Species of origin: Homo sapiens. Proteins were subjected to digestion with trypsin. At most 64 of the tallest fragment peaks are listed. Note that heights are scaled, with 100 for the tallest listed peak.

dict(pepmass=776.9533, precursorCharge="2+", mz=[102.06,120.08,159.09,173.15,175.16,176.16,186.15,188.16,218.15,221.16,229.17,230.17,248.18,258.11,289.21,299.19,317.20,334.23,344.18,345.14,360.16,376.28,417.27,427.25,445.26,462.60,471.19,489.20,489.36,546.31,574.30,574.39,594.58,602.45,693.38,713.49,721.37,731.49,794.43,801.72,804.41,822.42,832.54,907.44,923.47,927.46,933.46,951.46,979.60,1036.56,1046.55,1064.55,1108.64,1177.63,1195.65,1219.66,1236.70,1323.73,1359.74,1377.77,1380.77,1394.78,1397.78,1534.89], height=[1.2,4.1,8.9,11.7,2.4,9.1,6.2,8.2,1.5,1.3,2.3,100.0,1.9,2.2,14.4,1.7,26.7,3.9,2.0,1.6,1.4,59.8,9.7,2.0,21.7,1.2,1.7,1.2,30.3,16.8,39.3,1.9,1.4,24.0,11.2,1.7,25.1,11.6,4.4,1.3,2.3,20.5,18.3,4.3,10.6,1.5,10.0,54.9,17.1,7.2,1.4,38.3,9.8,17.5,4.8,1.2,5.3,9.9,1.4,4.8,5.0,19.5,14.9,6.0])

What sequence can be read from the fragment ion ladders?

The precursor at m/z 776.9533, charge 2+, has a neutral mass of 1551.892 Da.

y series, reading in from the C-terminus, initial value water plus a proton (19.018):
y1 376.28: +357.26 = K(+229.16)
y2 489.36: +113.08 = L/I
y3 602.45: +113.09 = L/I
y4 731.49: +129.04 = E
y5 832.54: +101.05 = T
y6 979.60: +147.06 = F
y7 1108.64: +129.04 = E
y8 1236.70: +128.06 = Q
How far from the last y ion to MH+? 316.20 = S with the terminal +229.16

We read the b series from the N-terminus, starting from a proton (1.007):
b1 317.20: +316.19 = S with the terminal +229.16
b2 445.26: +128.06 = Q
b3 574.30: +129.04 = E
b4 721.37: +147.07 = F
b5 822.42: +101.05 = T
b6 951.46: +129.04 = E
b7 1064.55: +113.09 = L/I
b8 1177.63: +113.08 = L/I
Gap between the last b ion and the whole peptide (MH+, less water): 357.26 = K(+229.16)

The peptide that matches is [+229.1629]-SQEFTELLK[+229.1629], with a calculated mass of 1551.891 Da. These steps cannot tell L from I.

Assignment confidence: almost certain
Interpreted peaks: Imm-E (102.06) | Imm-F (120.08) | intact tag (230.17) | int. QE (258.11) | a1 (289.21) | b1 (317.20) | int. TEL (344.18) | y1 (376.28) | a2 (417.27) | b2-H2O (427.25) | b2 (445.26) | y2 (489.36) | a3 (546.31) | b3 (574.30) | y3 (602.45) | a4 (693.38) | b4 (721.37) | y4 (731.49) | b5-H2O (804.41) | b5 (822.42) | y5 (832.54) | a6 (923.47) | b6-H2O (933.46) | b6 (951.46) | y6 (979.60) | b7 (1064.55) | y7 (1108.64) | b8 (1177.63) | y8 (1236.70)